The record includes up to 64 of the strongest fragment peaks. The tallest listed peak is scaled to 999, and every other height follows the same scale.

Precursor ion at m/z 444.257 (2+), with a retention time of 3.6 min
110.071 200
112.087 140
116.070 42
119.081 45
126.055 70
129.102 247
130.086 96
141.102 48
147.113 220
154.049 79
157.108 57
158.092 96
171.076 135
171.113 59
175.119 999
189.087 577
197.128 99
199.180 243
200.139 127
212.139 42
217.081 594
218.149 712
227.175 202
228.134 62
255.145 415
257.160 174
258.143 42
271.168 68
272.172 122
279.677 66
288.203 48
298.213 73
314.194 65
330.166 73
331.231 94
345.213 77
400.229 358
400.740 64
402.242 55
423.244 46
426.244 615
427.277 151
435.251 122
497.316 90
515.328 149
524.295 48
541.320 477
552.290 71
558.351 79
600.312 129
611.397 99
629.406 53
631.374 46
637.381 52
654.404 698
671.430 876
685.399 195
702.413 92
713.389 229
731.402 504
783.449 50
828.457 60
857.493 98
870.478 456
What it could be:
#1 SELNLRR, probability 60%
Measured neutral mass: 886.499 Da
Peak identities: 175.12 is y1; 671.43 is y5; 654.40 is y5-NH3; 217.08 is b2; 189.09 is a2; 541.32 is y4-NH3; 713.39 is b6; 685.40 is a6; 427.28 is y3-NH3; 112.09 is imm(R-NH3); 200.14 is internal LN-CO; 435.25 is p-H2O^2+; 158.09 is y1-NH3; 497.32 is internal LNLR; 558.35 is y4; 330.17 is b3; 279.68 is y4^2+; 314.19 is y2-NH3; 400.74 is y6^2+; 228.13 is internal LN; 157.11 is y1-H2O; 783.45 is y6-NH3

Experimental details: Protease: trypsin. Instrument of acquisition: Orbitrap Fusion Lumos.